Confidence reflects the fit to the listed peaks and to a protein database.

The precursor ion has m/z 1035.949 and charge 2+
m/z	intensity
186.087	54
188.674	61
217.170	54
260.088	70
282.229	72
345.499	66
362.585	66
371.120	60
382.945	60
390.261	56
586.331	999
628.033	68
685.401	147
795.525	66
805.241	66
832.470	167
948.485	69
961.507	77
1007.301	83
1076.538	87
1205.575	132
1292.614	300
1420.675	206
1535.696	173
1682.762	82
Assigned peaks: y5 (586.33) | y6 (685.40) | y7 (832.47) | y8 (961.51) | y9 (1076.54) | y10 (1205.58) | y11 (1292.61) | y12 (1420.68) | y13 (1535.70) | y14 (1682.76) | b3 (260.09) | b4-H2O (371.12)
Top hit: DGSEFDQSEDEFVPNSLR (0.99)
PTMs: none; Chemical formula: C87H127N23O36; Explained intensity: 75%; Bond coverage: 11 of 17; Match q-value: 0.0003; Taxon: Saccharomyces cerevisiae; Observed mass: 2069.883 Da

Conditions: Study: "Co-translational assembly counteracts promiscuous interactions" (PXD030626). The origin of the sample is Saccharomyces cerevisiae. Experimental condition: material: affinity pull-down eluate. Protein cleavage by trypsin. Recorded on Orbitrap Fusion Lumos. The peak lists were processed by MaxQuant, which moves fragments of known charge to their 1+ m/z.